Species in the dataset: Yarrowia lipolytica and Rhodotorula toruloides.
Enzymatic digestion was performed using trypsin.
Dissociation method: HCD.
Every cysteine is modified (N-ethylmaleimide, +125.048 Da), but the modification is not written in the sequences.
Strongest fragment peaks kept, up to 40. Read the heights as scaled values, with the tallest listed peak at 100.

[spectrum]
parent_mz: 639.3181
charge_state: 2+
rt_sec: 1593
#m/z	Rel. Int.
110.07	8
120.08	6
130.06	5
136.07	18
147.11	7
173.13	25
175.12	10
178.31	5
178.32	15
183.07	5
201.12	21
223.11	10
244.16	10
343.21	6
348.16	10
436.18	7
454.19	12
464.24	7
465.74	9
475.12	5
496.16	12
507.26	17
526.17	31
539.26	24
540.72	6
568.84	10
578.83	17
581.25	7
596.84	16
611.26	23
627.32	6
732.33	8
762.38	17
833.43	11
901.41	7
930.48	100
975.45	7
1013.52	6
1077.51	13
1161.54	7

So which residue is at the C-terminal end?
Arginine, i.e. R.

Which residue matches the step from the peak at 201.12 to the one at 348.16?
The match is methionine (M) with oxidation: gap 147.04, residue mass 147.04.

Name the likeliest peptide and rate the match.
TVM(ox)PAGQAYPAR
Posterior probability: 99%
Other candidates: -

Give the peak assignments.
136.07 [imm. Y]; 173.13 [a2]; 175.12 [y1]; 201.12 [b2]; 343.21 [y3]; 348.16 [b3]; 465.74 [y9++]; 507.26 [y10-CH4SO++]; 539.26 [y10++]; 762.38 [y7]; 833.43 [y8]; 930.48 [y9]; 1077.51 [y10]

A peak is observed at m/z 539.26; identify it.
The annotation at m/z 539.26 is y10++, which stands for the last 10 residues (MPAGQAYPAR), charge 2+.

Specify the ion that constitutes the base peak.
The peak at m/z 930.48 is the ion y9, which here means the last 9 residues (PAGQAYPAR), charge 1+.